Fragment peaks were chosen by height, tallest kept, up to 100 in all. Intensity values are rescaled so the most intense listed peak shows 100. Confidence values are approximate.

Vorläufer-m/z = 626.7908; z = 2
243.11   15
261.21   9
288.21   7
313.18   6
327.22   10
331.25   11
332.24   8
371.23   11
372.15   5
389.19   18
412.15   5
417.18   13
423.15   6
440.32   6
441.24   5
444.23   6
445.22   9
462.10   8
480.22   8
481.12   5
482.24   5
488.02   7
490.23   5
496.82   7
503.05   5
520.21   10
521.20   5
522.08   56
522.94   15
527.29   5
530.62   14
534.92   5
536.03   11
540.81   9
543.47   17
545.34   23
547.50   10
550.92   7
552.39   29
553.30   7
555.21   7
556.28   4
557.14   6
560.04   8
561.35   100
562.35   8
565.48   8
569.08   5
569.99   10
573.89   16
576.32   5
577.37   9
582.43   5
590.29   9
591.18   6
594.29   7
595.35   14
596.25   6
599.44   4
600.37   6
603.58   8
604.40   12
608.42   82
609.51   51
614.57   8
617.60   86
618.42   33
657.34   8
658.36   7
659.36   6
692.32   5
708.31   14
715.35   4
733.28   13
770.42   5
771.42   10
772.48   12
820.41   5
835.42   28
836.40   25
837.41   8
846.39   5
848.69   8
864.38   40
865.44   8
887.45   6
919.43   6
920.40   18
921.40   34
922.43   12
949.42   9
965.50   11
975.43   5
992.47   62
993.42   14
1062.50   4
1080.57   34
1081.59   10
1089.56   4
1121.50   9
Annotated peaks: y2 +EL at 261.21, y3 +Q at 389.19, y4 +M at 520.21, y6 +ST at 708.31, y7 +K at 836.40, y8 +E at 965.50, y9 +N(+0.98) at 1080.57, y9^2+ at 540.81, b3 +TAN(+0.98) at 288.21, b4 +E at 417.18, b5 +K at 545.34, b7 +ST at 733.28, b8 +M at 864.38, b9 +Q at 992.47, b10 +E at 1121.50, b10^2+ at 561.35, y2-H2O at 243.11, y3-H2O at 371.23, y9-H2O at 1062.50, b5-H2O at 527.29, b7-H2O at 715.35, b8-H2O at 846.39, b9-NH3 at 975.43, parent-H2O^2+ at 617.60, y7 iso1 at 837.41, b8 iso1 at 865.44, b9 iso1 at 993.42, y9 iso1 at 1081.59
Potential peptides:
  TAN(+0.98)EKSTMQEL (firm)
Elemental formula: C50H85N13O22S; Cleavages seen: 8 of 10; Organism: Homo sapiens; Precursor neutral mass: 1251.567 Da

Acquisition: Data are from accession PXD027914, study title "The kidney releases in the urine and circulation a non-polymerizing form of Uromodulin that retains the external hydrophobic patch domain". Sample: Homo sapiens. Conditions of this sample: method: Orbitrap Fusion Lumos, chymotrypsin digest, CID. Digestion protease: chymotrypsin. MS/MS fragmentation: CID. The fragment scans are low resolution (about ±0.5 m/z).